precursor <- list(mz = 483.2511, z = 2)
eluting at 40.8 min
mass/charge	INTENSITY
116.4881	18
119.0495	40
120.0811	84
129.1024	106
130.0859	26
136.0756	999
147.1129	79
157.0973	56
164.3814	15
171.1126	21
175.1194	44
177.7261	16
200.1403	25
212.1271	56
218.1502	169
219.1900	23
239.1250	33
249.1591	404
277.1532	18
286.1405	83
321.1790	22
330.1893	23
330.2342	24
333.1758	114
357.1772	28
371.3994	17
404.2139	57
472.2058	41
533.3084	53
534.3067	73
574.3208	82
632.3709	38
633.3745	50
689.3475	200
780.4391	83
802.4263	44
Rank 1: YLDGLADAK [0.99]
Modified residues: none | Calculated monoisotopic mass: 964.4866 Da | Backbone bonds with an ion: 7 of 8 | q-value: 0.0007 | Protein match: Thioredoxin reductase (trxB, P0A9P5) | Residues: 313-321 | Taxon: Escherichia coli | Residues whose order the peaks leave open: G4-L5
What each peak is:
y1: 147.1129
y2: 218.1502
y3: 333.1758
y4: 404.2139
y6: 574.3208
y7: 689.3475
y8: 802.4263
b2: 277.1532
y1-H2O: 129.1024
y1-NH3: 130.0859
y2-H2O: 200.1403
a2: 249.1591
internal GL: 171.1126
internal LDG: 286.1405
internal DGLA: 357.1772
imm(Y): 136.0756

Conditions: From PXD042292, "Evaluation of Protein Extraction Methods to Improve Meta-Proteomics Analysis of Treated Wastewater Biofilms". The enzyme used for digestion was trypsin. Spectra from Q Exactive HF.